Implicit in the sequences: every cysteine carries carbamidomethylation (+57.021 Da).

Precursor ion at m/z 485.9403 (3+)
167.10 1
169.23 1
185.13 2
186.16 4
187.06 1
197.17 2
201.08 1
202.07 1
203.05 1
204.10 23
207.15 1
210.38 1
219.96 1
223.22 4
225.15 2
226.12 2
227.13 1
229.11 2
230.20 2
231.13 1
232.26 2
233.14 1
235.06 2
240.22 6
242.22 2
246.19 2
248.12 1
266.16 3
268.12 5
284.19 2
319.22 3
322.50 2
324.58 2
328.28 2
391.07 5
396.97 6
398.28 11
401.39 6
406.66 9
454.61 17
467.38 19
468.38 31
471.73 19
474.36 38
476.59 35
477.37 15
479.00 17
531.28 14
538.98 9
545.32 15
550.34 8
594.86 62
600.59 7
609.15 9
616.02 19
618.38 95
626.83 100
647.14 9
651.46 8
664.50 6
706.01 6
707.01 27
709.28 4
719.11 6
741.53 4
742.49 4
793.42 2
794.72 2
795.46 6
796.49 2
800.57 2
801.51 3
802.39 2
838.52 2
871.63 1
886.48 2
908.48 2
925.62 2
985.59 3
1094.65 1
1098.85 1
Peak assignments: {"y(2)": 204.10, "y(3)": 319.22, "y(5)": 531.28, "y(8)": 838.52, "y(10)²⁺": 545.32, "y(11)²⁺": 594.86, "y(12)²⁺": 651.46, "b(2)": 268.12, "b(5)": 618.38, "b(7)²⁺": 406.66, "b(11)²⁺": 626.83, "y(2)-H2O": 186.16, "b(8)-NH3": 908.48, "a(2)": 240.22, "b(8)-H2O²⁺ or b(8)-NH3²⁺": 454.61}
Top hit: [Delta:H(2)C(2)]-QLVNHGHILVDGK
Certainty: 90%
Calculated monoisotopic mass: 1454.7994 Da
Mass error: -0.2 ppm
Intensity explained: 48%
Backbone bonds with an ion: 8 of 12
Protein: Small ribosomal subunit protein uS4 (rpsD, A6QHQ3)
Protein positions: 112-124
Residues whose order the peaks leave open: N4-H5, G6-H7, L9-V10, G12-K13

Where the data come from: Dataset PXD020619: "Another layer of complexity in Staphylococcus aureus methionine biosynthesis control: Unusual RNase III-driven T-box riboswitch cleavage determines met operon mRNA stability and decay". The sample was taken from Staphylococcus aureus subsp. aureus str. Newman. The sample: strain: Newman; material: cells; medium: chemically defined medium without methionine; treatment: methionine addition after methionine deprivation; dose: 10 mM methionine. Protease for the digest: trypsin. MS2 resolution: low (0.5 m/z tolerance).